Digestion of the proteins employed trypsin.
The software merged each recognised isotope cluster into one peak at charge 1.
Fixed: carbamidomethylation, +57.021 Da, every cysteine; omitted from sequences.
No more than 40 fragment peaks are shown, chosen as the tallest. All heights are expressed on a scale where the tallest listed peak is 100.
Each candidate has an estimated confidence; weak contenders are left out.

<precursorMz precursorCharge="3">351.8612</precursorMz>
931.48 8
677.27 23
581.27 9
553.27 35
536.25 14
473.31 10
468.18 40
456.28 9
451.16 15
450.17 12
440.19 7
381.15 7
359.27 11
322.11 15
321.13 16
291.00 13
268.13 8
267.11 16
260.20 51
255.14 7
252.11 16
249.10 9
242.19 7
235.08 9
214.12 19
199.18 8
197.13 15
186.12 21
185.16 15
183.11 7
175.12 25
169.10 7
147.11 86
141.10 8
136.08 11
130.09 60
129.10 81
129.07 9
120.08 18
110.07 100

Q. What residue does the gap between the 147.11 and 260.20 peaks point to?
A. The match is leucine or isoleucine (L/I): gap 113.09, residue mass 113.08.

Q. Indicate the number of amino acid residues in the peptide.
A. 9 residues long.

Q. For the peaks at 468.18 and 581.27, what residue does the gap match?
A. They sit 113.09 apart, and that matches leucine or isoleucine (L/I) (residue mass 113.08).

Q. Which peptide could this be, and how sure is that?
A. SNHEINVIK [very high]

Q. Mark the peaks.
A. 110.07 (immonium H); 129.10 (y1-H2O); 130.09 (y1-NH3); 147.11 (y1); 186.12 (internal NV-CO); 214.12 (internal NV); 242.19 (y2-H2O); 249.10 (internal HE-H2O); 252.11 (internal NH); 260.20 (y2); 267.11 (internal HE); 321.13 (b3-H2O); 322.11 (b3-NH3); 359.27 (y3); 381.15 (internal NHE); 440.19 (a4); 450.17 (b4-H2O); 451.16 (b4-NH3); 456.28 (y4-NH3); 468.18 (b4); 473.31 (y4); 553.27 (a5); 581.27 (b5)